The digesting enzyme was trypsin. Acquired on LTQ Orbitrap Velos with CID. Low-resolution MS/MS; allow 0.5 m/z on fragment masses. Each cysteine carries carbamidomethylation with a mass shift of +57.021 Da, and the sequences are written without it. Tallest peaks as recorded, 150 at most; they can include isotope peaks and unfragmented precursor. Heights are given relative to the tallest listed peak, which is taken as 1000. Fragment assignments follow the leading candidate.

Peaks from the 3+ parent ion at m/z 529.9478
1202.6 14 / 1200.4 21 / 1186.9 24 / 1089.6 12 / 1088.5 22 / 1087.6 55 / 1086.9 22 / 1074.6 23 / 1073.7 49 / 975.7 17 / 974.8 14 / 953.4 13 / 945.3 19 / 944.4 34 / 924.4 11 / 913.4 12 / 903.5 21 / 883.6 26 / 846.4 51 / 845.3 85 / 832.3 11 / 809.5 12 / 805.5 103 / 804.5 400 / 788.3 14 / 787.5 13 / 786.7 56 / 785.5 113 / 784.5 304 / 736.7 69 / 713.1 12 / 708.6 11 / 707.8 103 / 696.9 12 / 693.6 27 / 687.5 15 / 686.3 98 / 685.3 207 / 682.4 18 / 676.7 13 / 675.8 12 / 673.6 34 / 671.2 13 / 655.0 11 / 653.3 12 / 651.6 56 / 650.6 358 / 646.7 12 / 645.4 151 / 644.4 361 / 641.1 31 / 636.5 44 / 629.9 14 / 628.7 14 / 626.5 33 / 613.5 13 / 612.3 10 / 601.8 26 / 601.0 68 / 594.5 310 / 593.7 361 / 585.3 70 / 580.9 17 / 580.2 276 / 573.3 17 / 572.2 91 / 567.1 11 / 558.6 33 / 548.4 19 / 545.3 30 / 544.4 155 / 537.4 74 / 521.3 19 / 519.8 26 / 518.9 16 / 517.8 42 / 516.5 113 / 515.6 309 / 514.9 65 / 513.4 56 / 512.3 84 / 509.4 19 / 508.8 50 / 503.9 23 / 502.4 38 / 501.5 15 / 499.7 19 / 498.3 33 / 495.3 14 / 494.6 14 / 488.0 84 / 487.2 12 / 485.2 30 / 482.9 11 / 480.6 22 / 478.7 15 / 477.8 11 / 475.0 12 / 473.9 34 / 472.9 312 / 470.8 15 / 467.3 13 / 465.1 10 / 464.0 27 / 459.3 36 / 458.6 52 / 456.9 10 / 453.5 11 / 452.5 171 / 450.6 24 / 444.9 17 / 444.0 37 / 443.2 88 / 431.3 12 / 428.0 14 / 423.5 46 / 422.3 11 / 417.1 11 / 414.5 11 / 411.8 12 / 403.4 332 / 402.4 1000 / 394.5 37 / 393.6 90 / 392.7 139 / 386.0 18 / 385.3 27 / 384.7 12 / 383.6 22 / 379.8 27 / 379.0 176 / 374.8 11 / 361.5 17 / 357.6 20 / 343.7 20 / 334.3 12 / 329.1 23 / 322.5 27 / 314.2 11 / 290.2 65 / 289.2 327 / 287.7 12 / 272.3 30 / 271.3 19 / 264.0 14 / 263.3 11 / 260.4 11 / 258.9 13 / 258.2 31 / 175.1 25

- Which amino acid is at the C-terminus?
  That is arginine (R).

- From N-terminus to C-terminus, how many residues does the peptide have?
  Residue count: 13.

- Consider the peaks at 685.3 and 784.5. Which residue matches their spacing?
  The difference is 99.2, which corresponds to valine (V), residue mass 99.1.

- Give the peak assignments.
  - y1+ +R, 175.1
- y2+ +N, 289.2
- y3+ +L, 402.4
- y4+ +L, 515.6
- y5+ +E, 644.4
- y6+ +C, 804.5
- y7+ +V, 903.5
- y7++, 452.5
- y8++ +L, 508.8
- y9++ +V, 558.6
- b5+, 572.2
- b6+ +L, 685.3
- b7+ +V, 784.5
- b7++, 392.7
- b8+ +C, 944.4
- b9+ +E, 1073.7
- b9++, 537.4
- b10++ +L, 593.7
- b11++ +L, 650.6
- b12++ +N, 707.8
- y3-NH3+, 385.3
- y4-NH3+, 498.3
- y7-H2O++, 443.2
- a5+, 544.4
- b8++ or y11+++, 472.9
- y3+ M+1, 403.4
- y4+ M+1, 516.5
- b5+ M+1, 573.3
- y5+ M+1, 645.4
- b6+ M+1, 686.3
- b7+ M+1, 785.5
- y6+ M+1, 805.5
- b8+ M+1, 945.3
- b9+ M+1, 1074.6

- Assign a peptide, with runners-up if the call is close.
  1. ATHYVLVCELLNR [very high]

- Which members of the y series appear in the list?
  y1, y2, y3, y4, y5, y6, y7, y8 and y9.